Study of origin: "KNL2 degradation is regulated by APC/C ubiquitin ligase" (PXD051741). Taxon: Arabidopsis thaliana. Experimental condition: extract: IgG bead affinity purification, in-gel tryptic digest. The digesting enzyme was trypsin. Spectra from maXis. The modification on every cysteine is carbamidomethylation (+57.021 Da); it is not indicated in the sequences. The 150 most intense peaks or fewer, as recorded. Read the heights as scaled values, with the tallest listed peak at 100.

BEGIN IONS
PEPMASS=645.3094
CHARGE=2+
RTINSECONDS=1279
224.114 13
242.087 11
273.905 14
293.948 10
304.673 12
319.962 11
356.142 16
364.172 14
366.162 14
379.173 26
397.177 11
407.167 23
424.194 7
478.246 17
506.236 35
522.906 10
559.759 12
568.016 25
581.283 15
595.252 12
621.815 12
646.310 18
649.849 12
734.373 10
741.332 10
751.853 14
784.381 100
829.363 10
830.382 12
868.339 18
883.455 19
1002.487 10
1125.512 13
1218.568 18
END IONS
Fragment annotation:
784.381 → y6
883.455 → y7
407.167 → b4
506.236 → b5
829.363 → b7
581.283 → y5-NH3
559.759 → y9-NH3^2
379.173 → a4
424.194 → internal HTAN
Candidate sequences:
#1 PGDHVWHTANR (prob. 55%)